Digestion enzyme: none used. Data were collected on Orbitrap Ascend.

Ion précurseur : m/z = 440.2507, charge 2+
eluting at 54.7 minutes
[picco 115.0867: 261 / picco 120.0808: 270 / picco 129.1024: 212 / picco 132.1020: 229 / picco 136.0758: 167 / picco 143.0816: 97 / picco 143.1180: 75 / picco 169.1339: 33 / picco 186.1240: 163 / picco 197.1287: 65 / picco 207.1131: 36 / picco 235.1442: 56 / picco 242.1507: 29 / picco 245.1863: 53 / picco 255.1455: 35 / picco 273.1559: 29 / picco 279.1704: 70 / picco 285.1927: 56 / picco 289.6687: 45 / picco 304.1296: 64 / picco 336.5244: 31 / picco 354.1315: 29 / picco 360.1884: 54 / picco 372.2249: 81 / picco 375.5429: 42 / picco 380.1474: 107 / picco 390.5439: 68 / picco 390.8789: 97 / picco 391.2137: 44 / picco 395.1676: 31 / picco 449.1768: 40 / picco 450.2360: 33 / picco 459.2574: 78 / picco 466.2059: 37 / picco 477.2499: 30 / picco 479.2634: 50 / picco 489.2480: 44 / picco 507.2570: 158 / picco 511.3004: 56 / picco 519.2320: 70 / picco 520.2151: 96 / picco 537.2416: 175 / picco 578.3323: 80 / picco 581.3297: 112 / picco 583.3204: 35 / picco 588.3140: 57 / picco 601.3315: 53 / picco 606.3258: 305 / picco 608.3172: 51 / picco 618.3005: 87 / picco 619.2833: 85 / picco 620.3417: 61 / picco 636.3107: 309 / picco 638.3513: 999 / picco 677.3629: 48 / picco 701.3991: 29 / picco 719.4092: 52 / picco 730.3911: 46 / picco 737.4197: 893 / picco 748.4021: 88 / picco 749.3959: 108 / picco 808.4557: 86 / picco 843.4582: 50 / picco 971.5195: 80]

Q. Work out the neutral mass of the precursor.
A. (m/z − 1.00728) × 2 = 878.487 Da.

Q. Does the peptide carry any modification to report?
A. Nope.

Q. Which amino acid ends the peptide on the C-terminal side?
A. The residue is leucine or isoleucine (L/I).

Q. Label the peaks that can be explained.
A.
a2	115.0867
imm. F	120.0808
y1	132.1020
b2	143.0816
internal GK	186.1240
b3	242.1507
internal GKS-H2O	255.1455
internal GKS	273.1559
y2	279.1704
internal VGK	285.1927
internal GKSS	360.1884
internal VGKS	372.2249
internal KSSF	450.2360
y5	581.3297
b7-H2O	583.3204
b7	601.3315
y6-H2O	620.3417
y6	638.3513
y7-H2O	719.4092
b8-H2O	730.3911
y7	737.4197
b8	748.4021
y8	808.4557

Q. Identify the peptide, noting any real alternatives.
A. AAVGKSSFL (99%)

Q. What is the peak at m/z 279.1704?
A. Assignment for m/z 279.1704: y2, i.e. the last 2 residues (FL), charge 1+.

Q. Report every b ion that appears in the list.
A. b2, b3, b7 and b8.

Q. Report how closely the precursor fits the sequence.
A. theoretical_mz=440.2504; error=+0.8 ppm.